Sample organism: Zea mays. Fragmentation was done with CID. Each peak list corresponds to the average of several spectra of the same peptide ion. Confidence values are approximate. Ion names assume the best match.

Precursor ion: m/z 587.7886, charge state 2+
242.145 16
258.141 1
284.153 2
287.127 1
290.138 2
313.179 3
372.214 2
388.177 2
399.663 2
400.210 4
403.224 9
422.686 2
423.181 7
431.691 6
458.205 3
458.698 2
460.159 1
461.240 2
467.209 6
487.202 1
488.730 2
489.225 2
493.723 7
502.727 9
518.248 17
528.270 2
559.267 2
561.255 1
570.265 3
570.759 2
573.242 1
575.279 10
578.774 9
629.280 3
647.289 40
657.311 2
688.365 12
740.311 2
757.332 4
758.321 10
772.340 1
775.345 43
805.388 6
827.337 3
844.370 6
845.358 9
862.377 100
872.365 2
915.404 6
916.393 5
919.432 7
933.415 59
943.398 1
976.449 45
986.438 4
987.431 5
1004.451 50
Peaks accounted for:
b3 242.145
int(ASQ) 287.127
y2 290.138
b4 313.179
a5 372.214
y6++ 388.177
b5 400.210
y3 403.224
y7-H2O++ 422.686
y7-NH3++ 423.181
y7++ 431.691
y8-H2O++ 458.205
y8-NH3++ 458.698
int(SQED) 460.159
y8++ 467.209
y9-H2O++ 493.723
y9++ 502.727
y4 518.248
b6 528.270
y10++ 559.267
precursor-H2O++ 578.774
y5-H2O 629.280
y5 647.289
b7 657.311
y6-H2O 757.332
y6-NH3 758.321
b8 772.340
y6 775.345
y7-H2O 844.370
y7-NH3 845.358
y7 862.377
y8-H2O 915.404
y8-NH3 916.393
y8 933.415
y9-H2O 986.438
y9-NH3 987.431
y9 1004.451
Suggested sequence: GLAASQEDLDR [very high, 99%]
Modified residues: none
Bonds covered: 9 of 10
Residues whose order the peaks leave open: D10-R11